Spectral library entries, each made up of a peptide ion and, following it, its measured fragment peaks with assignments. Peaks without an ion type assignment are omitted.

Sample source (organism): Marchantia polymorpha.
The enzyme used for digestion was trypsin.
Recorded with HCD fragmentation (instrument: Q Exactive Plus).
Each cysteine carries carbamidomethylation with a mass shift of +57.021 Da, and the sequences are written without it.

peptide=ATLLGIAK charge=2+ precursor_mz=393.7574
```
mass = 129.102 | intensity = 268 | ann = y1-H2O+
mass = 130.086 | intensity = 153 | ann = y1-NH3+
mass = 143.118 | intensity = 80 | ann = int LG-CO
mass = 145.097 | intensity = 766 | ann = a2+
mass = 147.113 | intensity = 383 | ann = y1+
mass = 155.081 | intensity = 148 | ann = b2-H2O+
mass = 157.134 | intensity = 71 | ann = int IA-CO
mass = 171.112 | intensity = 82 | ann = int LG
mass = 173.092 | intensity = 585 | ann = b2+
mass = 185.129 | intensity = 52 | ann = int IA
mass = 187.144 | intensity = 339 | ann = int TL-CO
mass = 197.128 | intensity = 118 | ann = int TL-H2O
mass = 199.180 | intensity = 214 | ann = int LL-CO
mass = 200.139 | intensity = 104 | ann = y2-H2O+
mass = 201.123 | intensity = 929 | ann = y2-NH3+
mass = 215.138 | intensity = 148 | ann = int TL
mass = 218.149 | intensity = 650 | ann = y2+
mass = 227.175 | intensity = 156 | ann = int LL
mass = 242.150 | intensity = 75 | ann = int GIA
mass = 268.165 | intensity = 391 | ann = b3-H2O+
mass = 284.196 | intensity = 383 | ann = int LLG
mass = 286.176 | intensity = 42 | ann = b3+
mass = 331.234 | intensity = 95 | ann = y3+
mass = 355.233 | intensity = 157 | ann = int LGIA
mass = 385.246 | intensity = 57 | ann = precursor-NH3++
mass = 388.254 | intensity = 876 | ann = y4+
mass = 501.338 | intensity = 992 | ann = y5+
mass = 614.422 | intensity = 999 | ann = y6+
mass = 715.470 | intensity = 214 | ann = y7+
```
P(correct): 0.99